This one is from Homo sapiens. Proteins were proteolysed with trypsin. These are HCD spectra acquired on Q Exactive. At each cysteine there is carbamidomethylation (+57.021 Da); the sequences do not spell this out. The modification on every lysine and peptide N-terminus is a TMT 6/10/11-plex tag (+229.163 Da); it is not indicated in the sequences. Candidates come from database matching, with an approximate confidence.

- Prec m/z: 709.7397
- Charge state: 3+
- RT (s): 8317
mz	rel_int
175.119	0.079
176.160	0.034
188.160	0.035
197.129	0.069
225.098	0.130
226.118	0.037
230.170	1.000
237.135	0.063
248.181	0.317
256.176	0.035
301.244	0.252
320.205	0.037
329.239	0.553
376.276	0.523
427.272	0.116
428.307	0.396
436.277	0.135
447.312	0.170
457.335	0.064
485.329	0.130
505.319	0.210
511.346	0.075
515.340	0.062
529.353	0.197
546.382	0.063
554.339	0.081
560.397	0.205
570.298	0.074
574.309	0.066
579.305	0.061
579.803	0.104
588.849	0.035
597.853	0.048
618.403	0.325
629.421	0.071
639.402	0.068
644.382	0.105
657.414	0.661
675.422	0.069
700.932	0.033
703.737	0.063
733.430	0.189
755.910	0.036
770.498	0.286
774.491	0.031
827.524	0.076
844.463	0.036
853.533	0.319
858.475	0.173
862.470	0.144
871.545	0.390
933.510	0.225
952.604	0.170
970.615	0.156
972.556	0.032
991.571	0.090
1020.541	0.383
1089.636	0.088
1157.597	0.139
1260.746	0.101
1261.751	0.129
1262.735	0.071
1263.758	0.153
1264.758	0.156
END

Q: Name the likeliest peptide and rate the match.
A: VVTQITVHSAEDLEK
ID confidence: very strong, 99%

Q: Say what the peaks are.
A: {"230.170": "cleaved tag", "657.414": "b4", "329.239": "b1", "376.276": "y1", "428.307": "b2", "871.545": "b6", "1020.541": "y7", "618.403": "y3", "853.533": "b6-H2O", "770.498": "b5", "301.244": "a1", "933.510": "y6", "505.319": "y2", "529.353": "b3", "733.430": "y4", "952.604": "b7-H2O", "970.615": "b7", "862.470": "y5", "1157.597": "y8", "225.098": "internal HS", "554.339": "b8^2", "511.346": "b3-H2O", "570.298": "y8-H2O^2", "629.421": "a4", "639.402": "b4-H2O", "703.737": "precursor-H2O^3", "237.135": "internal VH", "579.305": "y8^2", "597.853": "b9^2", "844.463": "y5-H2O", "588.849": "b9-H2O^2"}
Probable second peptide in the scan: VVSEVDIAK (2+, m/z 709.44): y2 447.312, b3 515.340, y3 560.397, b4 644.382, y4 675.422, y5 774.491, b6 858.475, y8 1089.636